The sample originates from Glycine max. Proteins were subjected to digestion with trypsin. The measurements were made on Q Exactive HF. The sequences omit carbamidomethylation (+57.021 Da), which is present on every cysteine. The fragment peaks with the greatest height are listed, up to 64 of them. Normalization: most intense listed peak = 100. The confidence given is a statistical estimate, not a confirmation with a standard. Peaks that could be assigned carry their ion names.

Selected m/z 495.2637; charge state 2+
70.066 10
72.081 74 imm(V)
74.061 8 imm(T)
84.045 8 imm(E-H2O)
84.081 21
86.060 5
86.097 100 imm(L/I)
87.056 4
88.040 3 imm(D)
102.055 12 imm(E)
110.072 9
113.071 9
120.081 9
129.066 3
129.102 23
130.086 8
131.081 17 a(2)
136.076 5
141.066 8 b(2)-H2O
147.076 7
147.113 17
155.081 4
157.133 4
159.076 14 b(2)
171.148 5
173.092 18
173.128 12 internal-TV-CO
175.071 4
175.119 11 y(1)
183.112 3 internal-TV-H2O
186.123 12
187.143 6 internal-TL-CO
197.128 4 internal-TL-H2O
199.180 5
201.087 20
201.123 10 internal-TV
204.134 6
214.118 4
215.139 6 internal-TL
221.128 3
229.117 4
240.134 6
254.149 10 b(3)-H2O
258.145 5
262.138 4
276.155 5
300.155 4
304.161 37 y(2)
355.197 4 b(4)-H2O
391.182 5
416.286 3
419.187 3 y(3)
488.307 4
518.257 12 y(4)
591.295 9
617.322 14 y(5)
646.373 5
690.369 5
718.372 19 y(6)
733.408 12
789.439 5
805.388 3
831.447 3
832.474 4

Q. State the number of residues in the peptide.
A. It contains 9 residues.

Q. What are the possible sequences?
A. GTLTVVDER, high